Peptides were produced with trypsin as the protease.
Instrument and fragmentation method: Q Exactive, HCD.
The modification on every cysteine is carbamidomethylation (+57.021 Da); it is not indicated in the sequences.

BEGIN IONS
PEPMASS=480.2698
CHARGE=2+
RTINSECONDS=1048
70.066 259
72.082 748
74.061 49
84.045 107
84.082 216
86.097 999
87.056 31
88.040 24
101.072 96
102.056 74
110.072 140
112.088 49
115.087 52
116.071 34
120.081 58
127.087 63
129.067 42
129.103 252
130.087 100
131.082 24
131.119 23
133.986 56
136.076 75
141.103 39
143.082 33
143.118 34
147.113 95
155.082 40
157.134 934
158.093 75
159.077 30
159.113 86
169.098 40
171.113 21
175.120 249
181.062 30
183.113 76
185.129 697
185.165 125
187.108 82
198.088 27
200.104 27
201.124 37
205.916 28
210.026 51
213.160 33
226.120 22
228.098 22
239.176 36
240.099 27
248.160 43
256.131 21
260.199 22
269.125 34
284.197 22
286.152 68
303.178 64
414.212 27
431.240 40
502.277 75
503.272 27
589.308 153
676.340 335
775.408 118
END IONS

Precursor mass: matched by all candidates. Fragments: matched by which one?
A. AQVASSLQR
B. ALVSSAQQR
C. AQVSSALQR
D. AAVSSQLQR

Answer: B (ALVSSAQQR). Matched b and y fragment ions: 3 for A, 9 for B, 3 for C and 3 for D.

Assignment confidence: 0.99
What each peak is: 175.12 is y1; 303.18 is y2; 431.24 is y3; 502.28 is y4; 589.31 is y5; 676.34 is y6; 775.41 is y7; 185.13 is b2; 284.20 is b3; 158.09 is y1-17; 286.15 is y2-17; 414.21 is y3-17; 157.13 is a2; 131.08 is SA-28 internal; 159.08 is SA internal; 159.11 is VS-28 internal; 169.10 is VS-18 internal; 185.17 is LV-28 internal; 187.11 is VS internal; 200.10 is AQ internal; 213.16 is LV internal; 72.08 is imm. V; 84.05 is imm. Q-17; 86.10 is imm. L/I; 101.07 is imm. Q; 112.09 is imm. R-17